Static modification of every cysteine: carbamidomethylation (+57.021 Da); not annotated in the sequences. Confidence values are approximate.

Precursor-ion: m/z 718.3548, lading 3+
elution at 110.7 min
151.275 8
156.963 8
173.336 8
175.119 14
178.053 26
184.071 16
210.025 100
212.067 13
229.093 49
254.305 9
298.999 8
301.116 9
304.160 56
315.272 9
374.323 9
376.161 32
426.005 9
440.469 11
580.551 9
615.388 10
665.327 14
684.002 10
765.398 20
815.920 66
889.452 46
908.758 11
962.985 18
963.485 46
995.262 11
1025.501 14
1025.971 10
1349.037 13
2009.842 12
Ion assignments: 175.119 (y1), 304.160 (y2), 765.398 (y12^2), 815.920 (y13^2), 889.452 (y14^2), 962.985 (y15^2), 229.093 (b2), 376.161 (b3), 212.067 (b2-NH3)
Assignment: NNFFTSLWNKPQTRDER, fairly high
PTMs: none; Precursor error: -1.1 ppm; Precursor neutral mass: 2152.043 Da

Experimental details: Species in the dataset: Leishmania tarentolae and Trypanosoma cruzi cruzi. Proteins were proteolysed with trypsin. Instrument of acquisition: Q Exactive.